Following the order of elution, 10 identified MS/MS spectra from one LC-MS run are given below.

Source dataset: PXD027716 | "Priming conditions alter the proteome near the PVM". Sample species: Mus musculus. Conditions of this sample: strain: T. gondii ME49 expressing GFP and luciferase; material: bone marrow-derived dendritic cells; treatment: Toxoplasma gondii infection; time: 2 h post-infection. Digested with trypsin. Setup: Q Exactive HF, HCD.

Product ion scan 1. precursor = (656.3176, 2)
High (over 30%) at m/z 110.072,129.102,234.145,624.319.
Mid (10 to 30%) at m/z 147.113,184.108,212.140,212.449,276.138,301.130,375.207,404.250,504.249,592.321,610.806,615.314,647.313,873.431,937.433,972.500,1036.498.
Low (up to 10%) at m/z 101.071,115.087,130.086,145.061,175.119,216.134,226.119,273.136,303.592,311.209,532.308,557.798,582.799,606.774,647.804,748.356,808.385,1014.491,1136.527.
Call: M[Oxidation]KVEM[Oxidation]EQGLSK
Confidence in the match: 0.99
Explained intensity: 71%; From protein: Hexokinase-2 (Hk2, O08528); Protein positions: 491-501
Marked peaks:
147.11 y1
234.15 y2
404.25 y4
532.31 y5
808.39 y7
937.43 y8
1036.50 y9
582.80 y10²⁺
276.14 b2
375.21 b3
504.25 b4
129.10 y1-H2O
130.09 y1-NH3
216.13 y2-H2O
873.43 y8-CH4SO
972.50 y9-CH4SO
212.14 b2-CH4SO
311.21 b3-CH4SO
1014.49 b9-CH4SO
624.32 precursor-CH4SO²⁺
647.31 precursor-H2O²⁺
647.80 precursor-NH3²⁺
101.07 imm. Q

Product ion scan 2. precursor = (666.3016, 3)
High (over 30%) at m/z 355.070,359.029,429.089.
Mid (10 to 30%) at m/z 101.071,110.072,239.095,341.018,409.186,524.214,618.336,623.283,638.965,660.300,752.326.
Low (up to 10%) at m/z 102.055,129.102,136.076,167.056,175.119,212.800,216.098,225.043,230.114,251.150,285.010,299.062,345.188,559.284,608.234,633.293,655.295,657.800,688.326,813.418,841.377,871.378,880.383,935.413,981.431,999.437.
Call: QSTQGKEEQTQEVDSM[Oxidation]R
Confidence in the match: 0.99
Explained intensity: 30%; From protein: ETS translocation variant 3 (Etv3, Q8R4Z4); Protein positions: 395-411
Marked peaks:
175.12 y1
409.19 y3
524.21 y4
623.28 y5
752.33 y6
880.38 y7
981.43 y8
216.10 b2
345.19 y3-CH4SO
559.28 y5-CH4SO
688.33 y6-CH4SO
871.38 b8-NH3
999.44 b9-NH3
101.07 a1
660.30 precursor-H2O³⁺
102.06 imm. E

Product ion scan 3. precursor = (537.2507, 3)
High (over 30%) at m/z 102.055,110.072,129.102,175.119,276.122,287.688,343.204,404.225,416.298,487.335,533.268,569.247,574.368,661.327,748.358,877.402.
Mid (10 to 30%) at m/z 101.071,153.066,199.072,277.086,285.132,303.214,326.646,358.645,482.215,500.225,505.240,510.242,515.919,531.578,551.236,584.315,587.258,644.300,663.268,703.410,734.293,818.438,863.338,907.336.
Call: KM[Oxidation]EEEEDESALKR
Confidence in the match: 0.99
Explained intensity: 39%; From protein: DNA replication licensing factor MCM6 (Mcm6, P97311); Protein positions: 733-745
Marked peaks:
175.12 y1
303.21 y2
416.30 y3
487.34 y4
574.37 y5
287.69 y5²⁺
703.41 y6
818.44 y7
663.27 b5
907.34 b7
343.20 y6-H2O²⁺
515.92 precursor-CH4SO³⁺
531.58 precursor-NH3³⁺
102.06 imm. E

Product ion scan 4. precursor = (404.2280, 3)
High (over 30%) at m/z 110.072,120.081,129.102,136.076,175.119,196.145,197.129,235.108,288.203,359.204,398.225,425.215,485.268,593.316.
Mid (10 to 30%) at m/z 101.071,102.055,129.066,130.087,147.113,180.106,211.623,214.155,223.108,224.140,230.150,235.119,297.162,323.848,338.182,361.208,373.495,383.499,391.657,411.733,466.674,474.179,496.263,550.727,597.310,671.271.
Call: QIFTKPHPSR
Confidence in the match: 0.99
Explained intensity: 53%; From protein: WD repeat- and FYVE domain-containing protein 4 (Wdfy4, E9Q2M9); Protein positions: 2810-2819
Marked peaks:
175.12 y1
359.20 y3
180.11 y3²⁺
496.26 y4
593.32 y5
297.16 y5²⁺
361.21 y6²⁺
411.73 y7²⁺
485.27 y8²⁺
323.85 y8³⁺
224.14 b2-H2O
101.07 a1
214.16 a2
398.23 precursor-H2O³⁺
230.15 int(TK)
235.12 int(PH)
110.07 imm. H
120.08 imm. F

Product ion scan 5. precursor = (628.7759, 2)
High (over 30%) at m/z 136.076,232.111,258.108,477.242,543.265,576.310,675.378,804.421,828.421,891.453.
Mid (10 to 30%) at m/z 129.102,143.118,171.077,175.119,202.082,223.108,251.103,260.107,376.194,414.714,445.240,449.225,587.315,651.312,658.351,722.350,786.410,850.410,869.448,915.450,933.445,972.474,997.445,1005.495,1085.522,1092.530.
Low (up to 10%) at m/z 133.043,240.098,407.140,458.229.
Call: C[Carbamidomethyl]VM[Oxidation]QATDIM[Oxidation]R
Confidence in the match: 0.90
Explained intensity: 20%; From protein: Phosphatidylinositol 3,4,5-trisphosphate-dependent Rac exchanger 1 protein (Prex1, Q69ZK0); Protein positions: 1603-1612
Marked peaks:
175.12 y1
651.31 y5
722.35 y6
850.41 y7
997.45 y8
260.11 b2
407.14 b3
587.32 y5-CH4SO
658.35 y6-CH4SO
786.41 y7-CH4SO
933.45 y8-CH4SO
133.04 a1
232.11 a2
Apparently also in the isolation window: YSNSEVVTGSGR [z=2] - b2 251.10, y4 376.19, y5 477.24, y6 576.31, y7 675.38, y8 804.42, y9 891.45, y10 1005.50, y11 1092.53

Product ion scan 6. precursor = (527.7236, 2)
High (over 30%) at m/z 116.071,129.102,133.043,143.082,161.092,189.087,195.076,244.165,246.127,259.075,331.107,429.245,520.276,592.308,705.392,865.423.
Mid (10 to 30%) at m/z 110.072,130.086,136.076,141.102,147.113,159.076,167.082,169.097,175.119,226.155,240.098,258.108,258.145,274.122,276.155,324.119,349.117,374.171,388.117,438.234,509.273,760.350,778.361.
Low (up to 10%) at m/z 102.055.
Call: EM[Oxidation]EEPFEK
Confidence in the match: 0.99
Explained intensity: 24%; From protein: Adenylosuccinate lyase (Adsl, P54822); Protein positions: 277-284
Marked peaks:
147.11 y1
276.16 y2
520.28 y4
778.36 y6
129.10 y1-H2O
130.09 y1-NH3
258.15 y2-H2O
760.35 y6-H2O
259.08 b2-H2O
388.12 b3-H2O
102.06 a1
374.17 int(EPF)
Apparently also in the isolation window: STC[Carbamidomethyl]IYGGAPK [z=2] - b2 189.09, y2 244.17, b3 349.12, y5 429.25, y6 592.31, y7 705.39, y8 865.42

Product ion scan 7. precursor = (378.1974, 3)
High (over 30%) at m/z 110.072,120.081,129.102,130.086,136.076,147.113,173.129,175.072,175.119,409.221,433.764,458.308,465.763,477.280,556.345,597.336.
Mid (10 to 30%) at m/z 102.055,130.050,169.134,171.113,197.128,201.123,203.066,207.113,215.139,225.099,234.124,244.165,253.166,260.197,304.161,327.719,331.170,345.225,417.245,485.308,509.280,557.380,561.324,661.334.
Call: DSLRPM[Oxidation]IER
Confidence in the match: 0.99
Explained intensity: 39%; From protein: Dedicator of cytokinesis protein 8 (Dock8, Q8C147); Protein positions: 2056-2064
Marked peaks:
175.12 y1
304.16 y2
417.25 y3
661.33 y5
331.17 y5²⁺
409.22 y6²⁺
465.76 y7²⁺
509.28 y8²⁺
203.07 b2
597.34 y5-CH4SO
433.76 y7-CH4SO²⁺
477.28 y8-CH4SO²⁺
175.07 a2
102.06 imm. E

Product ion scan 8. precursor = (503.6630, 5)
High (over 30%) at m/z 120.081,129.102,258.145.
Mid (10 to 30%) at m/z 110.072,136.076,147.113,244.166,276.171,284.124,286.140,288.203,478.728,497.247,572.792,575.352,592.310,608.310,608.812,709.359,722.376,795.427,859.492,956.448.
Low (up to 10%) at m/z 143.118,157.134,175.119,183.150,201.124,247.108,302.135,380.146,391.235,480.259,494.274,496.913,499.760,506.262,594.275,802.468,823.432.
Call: VKEHPM[Oxidation]FLVSVFKPESHDFPK
Confidence in the match: 0.90
Explained intensity: 45%; From protein: Immunity-related GTPase family M protein 2 (Irgm2, A0A140LIF8); Protein positions: 211-231
Marked peaks:
147.11 y1
244.17 y2
391.24 y3
506.26 y4
956.45 y8
478.73 y8²⁺
709.36 y12²⁺
494.27 b4
499.76 b8²⁺
129.10 y1-H2O
110.07 imm. H
120.08 imm. F

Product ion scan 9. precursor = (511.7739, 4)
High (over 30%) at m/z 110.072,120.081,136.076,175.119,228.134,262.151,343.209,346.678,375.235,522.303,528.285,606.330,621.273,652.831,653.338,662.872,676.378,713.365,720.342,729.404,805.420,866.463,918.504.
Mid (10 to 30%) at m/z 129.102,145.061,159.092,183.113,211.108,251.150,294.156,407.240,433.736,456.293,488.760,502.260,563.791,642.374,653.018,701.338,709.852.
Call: SGGPHGAGVLGVHLEGPFISR
Confidence in the match: 0.99
Explained intensity: 60%; From protein: N-acetylglucosamine-6-phosphate deacetylase (Amdhd2, Q8JZV7); Protein positions: 129-149
Marked peaks:
175.12 y1
262.15 y2
375.24 y3
522.30 y4
676.38 y6
805.42 y7
918.50 y8
528.29 y9²⁺
606.33 y11²⁺
662.87 y12²⁺
653.02 y20³⁺
145.06 b2
621.27 b8
720.34 b9
563.79 b13²⁺
713.37 b16²⁺
251.15 int(HL)
294.16 int(GVH)
407.24 int(LGVH)
110.07 imm. H
120.08 imm. F
Apparently also in the isolation window: LNFYQHSWLPAR [z=3] - b2 228.13, y3 343.21, y4 456.29, y5 642.37, y6 729.40, y7 866.46

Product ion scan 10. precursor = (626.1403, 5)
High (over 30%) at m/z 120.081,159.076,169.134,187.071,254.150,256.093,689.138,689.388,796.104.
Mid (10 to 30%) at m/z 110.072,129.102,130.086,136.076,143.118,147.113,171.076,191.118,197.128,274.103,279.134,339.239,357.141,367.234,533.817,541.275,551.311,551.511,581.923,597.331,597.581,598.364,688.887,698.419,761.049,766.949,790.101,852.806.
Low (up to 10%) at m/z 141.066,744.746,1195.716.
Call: DASTPVGLPGHSQSFLHSLPALRPSQVTVK
Confidence in the match: 0.90
Explained intensity: 63%; From protein: WD repeat- and FYVE domain-containing protein 4 (Wdfy4, E9Q2M9); Protein positions: 2831-2860
Marked peaks:
147.11 y1
1195.72 y11
598.36 y11²⁺
698.42 y13²⁺
766.95 y14²⁺
744.75 y20³⁺
796.10 y22³⁺
852.81 y24³⁺
187.07 b2
274.10 b3
129.10 y1-H2O
130.09 y1-NH3
256.09 b3-H2O
357.14 b4-H2O
159.08 a2
169.13 int(PV-CO)
197.13 int(PV)
254.15 int(PVG)
367.23 int(PVGL)
110.07 imm. H
120.08 imm. F